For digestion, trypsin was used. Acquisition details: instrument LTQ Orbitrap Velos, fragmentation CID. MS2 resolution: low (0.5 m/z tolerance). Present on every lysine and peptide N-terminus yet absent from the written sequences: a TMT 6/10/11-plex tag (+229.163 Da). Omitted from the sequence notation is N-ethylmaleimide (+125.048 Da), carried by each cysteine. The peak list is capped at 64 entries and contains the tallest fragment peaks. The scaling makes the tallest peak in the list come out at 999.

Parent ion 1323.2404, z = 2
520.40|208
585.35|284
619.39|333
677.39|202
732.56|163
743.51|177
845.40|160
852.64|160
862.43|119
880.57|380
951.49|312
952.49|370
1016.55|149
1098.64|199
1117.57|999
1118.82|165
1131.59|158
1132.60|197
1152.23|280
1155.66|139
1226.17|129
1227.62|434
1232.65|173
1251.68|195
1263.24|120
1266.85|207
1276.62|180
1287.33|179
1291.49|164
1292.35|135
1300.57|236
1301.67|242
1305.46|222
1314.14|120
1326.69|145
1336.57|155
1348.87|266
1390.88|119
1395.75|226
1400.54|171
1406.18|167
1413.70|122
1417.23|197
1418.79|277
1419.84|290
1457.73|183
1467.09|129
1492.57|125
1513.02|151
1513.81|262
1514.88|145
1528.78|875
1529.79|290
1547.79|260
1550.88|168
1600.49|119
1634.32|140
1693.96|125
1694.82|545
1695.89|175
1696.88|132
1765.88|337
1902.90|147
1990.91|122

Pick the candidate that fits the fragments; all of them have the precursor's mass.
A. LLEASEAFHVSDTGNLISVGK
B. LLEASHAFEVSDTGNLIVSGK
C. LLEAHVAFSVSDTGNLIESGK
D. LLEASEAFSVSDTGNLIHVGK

The answer is B. The b and y ion matches total 16 for A, 23 for B, 3 for C and 6 for D.

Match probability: 99%
Assigned peaks: 1117.57 (y9), 1528.78 (b12), 1694.82 (y14), 1227.62 (b9), 880.57 (b6), 952.49 (y16^2), 1765.88 (y15), 619.39 (y4), 951.49 (b7), 1419.84 (y12 iso1), 585.35 (b3), 1152.23 (y20^2), 1418.79 (y12), 1547.79 (y13), 1301.67 (y11-H2O), 1395.75 (b11-H2O), 520.40 (y3), 1098.64 (b8), 743.51 (b5), 1695.89 (y14 iso1), 1232.65 (y10), 732.56 (y5), 845.40 (y6), 1016.55 (y8), 1902.90 (y16), 1326.69 (b10), 1413.70 (b11), 1314.14 (precursor-H2O^2), 862.43 (b6-H2O)